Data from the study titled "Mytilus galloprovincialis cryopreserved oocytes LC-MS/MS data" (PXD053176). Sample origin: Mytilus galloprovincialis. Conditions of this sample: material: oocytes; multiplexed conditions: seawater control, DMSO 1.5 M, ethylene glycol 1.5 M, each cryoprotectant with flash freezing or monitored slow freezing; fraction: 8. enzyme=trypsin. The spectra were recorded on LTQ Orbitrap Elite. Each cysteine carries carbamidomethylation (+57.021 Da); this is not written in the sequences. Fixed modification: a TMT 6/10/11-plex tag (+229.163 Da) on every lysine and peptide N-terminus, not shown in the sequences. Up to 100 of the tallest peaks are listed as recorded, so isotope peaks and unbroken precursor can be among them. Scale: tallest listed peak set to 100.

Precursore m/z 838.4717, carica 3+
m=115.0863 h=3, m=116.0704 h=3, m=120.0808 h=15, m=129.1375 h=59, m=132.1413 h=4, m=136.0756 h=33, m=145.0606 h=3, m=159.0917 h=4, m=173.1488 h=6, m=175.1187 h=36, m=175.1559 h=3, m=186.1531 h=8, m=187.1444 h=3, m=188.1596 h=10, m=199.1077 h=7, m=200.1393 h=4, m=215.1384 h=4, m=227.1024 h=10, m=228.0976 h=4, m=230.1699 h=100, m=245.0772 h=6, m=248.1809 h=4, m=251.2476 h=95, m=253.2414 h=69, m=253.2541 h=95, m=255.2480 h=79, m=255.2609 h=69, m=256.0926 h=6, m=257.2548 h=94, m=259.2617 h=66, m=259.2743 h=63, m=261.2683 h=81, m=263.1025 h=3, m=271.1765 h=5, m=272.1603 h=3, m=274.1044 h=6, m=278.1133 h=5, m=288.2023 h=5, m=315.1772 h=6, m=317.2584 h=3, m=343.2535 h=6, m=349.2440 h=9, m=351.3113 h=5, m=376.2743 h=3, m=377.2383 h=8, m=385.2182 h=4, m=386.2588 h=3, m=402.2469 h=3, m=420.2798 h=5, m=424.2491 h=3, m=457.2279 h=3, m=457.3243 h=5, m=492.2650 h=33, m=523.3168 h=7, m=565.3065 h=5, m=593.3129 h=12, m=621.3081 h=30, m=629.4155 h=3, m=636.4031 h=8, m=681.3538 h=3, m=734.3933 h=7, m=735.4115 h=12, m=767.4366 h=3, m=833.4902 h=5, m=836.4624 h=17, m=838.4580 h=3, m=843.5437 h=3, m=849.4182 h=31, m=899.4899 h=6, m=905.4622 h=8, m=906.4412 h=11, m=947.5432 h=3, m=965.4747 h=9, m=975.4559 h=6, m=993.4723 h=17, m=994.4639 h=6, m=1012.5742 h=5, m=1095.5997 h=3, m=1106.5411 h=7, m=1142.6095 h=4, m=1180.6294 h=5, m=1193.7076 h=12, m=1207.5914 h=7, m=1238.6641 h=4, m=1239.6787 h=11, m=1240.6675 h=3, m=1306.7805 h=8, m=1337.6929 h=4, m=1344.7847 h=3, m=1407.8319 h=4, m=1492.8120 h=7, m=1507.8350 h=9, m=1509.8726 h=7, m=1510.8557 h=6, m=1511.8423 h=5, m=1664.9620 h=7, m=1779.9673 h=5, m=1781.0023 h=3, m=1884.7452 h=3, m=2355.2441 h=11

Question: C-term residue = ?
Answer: R, arginine.

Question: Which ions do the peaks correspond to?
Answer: 230.1699: cleaved tag | 129.1375: reporter ion | 175.1187: y1 | 136.0756: imm. Y | 492.2650: b2 | 849.4182: b5 | 621.3081: b3 | 836.4624: y7 | 993.4723: b7 | 120.0808: imm. F | 1193.7076: y8 | 593.3129: a3 | 735.4115: y6 | 906.4412: b6 | 965.4747: a7 | 349.2440: a1 | 377.2383: b1 | 1306.7805: y9 | 1106.5411: b8 | 1207.5914: b9 | 1664.9620: y13 | 734.3933: b4 | 975.4559: b7-H2O | 288.2023: y2 | 271.1765: y2-NH3 | 565.3065: y4 | 385.2182: y3-NH3 | 1407.8319: y10 | 629.4155: internal-LKTG | 272.1603: internal-TGL | 402.2469: y3

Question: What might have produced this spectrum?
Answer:
1) FDELDGSLTLKTGLYNLR (very high)